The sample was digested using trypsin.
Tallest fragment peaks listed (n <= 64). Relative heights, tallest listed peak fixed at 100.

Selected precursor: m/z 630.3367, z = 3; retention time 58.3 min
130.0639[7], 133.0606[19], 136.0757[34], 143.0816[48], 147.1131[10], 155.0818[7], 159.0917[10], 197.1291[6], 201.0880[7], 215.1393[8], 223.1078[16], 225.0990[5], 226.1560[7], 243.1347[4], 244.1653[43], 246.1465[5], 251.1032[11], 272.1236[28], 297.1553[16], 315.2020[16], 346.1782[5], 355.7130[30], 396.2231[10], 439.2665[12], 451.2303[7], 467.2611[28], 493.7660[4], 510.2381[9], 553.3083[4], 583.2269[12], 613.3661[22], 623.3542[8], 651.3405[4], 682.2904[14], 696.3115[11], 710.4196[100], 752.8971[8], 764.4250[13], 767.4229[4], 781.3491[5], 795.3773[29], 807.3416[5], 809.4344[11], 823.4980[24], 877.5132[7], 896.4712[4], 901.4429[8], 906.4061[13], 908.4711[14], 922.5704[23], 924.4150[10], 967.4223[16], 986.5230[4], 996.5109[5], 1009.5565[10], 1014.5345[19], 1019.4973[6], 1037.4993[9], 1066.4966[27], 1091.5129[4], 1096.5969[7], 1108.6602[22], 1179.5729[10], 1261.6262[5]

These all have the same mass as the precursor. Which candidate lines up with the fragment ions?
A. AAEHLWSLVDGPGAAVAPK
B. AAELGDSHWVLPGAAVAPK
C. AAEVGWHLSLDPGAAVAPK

Option B: AAELGDSHWVLPGAAVAPK.

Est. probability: 99%
Fragment assignments: 147.1131 -> y1, 244.1653 -> y2, 315.2020 -> y3, 613.3661 -> y7, 710.4196 -> y8, 355.7130 -> y8^2, 823.4980 -> y9, 922.5704 -> y10, 1108.6602 -> y11, 623.3542 -> y12^2, 752.8971 -> y15^2, 809.4344 -> y16^2, 143.0816 -> b2, 272.1236 -> b3, 781.3491 -> b8, 967.4223 -> b9, 1066.4966 -> b10, 1179.5729 -> b11, 226.1560 -> y2-18, 155.0818 -> PG internal, 201.0880 -> AE internal, 215.1393 -> EL-28 internal, 225.0990 -> SH internal, 243.1347 -> EL internal, 297.1553 -> PGAA internal, 396.2231 -> PGAAV internal, 467.2611 -> PGAAVA internal, 159.0917 -> immonium W